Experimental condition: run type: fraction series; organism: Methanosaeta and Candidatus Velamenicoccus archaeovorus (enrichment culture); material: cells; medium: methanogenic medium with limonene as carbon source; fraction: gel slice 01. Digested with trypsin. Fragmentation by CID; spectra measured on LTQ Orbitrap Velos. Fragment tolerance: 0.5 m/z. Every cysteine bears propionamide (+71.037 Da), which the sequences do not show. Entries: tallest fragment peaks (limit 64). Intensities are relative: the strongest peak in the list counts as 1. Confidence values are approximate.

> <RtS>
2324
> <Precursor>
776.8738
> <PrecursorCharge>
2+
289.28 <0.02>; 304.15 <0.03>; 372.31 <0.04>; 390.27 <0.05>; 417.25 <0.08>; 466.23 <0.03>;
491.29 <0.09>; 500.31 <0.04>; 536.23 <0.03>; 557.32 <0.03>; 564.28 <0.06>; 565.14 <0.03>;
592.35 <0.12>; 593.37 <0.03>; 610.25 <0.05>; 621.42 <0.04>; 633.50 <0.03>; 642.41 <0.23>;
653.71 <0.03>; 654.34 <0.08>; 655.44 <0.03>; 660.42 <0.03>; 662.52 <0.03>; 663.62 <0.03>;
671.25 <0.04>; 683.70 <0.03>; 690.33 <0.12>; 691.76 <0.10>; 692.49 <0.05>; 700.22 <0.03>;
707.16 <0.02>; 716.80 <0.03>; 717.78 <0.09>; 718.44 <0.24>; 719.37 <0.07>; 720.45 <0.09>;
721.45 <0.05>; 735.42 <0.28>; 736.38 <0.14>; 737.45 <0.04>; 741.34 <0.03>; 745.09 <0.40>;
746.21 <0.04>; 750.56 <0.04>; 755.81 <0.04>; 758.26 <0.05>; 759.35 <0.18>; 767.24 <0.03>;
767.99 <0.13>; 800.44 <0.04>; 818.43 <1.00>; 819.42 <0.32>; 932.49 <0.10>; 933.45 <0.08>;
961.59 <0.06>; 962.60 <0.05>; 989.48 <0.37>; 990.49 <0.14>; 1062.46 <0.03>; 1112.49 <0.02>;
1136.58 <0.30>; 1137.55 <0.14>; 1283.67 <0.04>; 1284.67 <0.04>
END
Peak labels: 289.28 (y3 +GGR), 390.27 (y4 +T), 491.29 (y5 +T), 592.35 (y6 +T), 818.43 (y8 +PE), 932.49 (y9 +N), 989.48 (y10 +G), 1136.58 (y11 +F), 1283.67 (y12 +M(ox)), 642.41 (y12++), 691.76 (y13++ +V), 720.45 (y14++ +G), 417.25 (b4), 564.28 (b5 +F), 621.42 (b6 +G), 735.42 (b7 +N), 961.59 (b9 +PE), 1062.46 (b10 +T), 372.31 (y4-H2O), 800.44 (y8-H2O), 718.44 (b7-NH3), 536.23 (a5), 767.99 (parent-H2O++), 565.14 (b5 13C), 719.37 (b7-NH3 13C), 736.38 (b7 13C), 819.42 (y8 13C), 962.60 (b9 13C), 990.49 (y10 13C), 1137.55 (y11 13C), 1284.67 (y12 13C)
Assignment: IGVM(ox)FGNPETTTGGR 0.99
Molecular formula: C65H105N19O23S; Calculated mass: 1551.7351 Da; Bonds covered: 11 of 14; Neutral mass: 1551.733 Da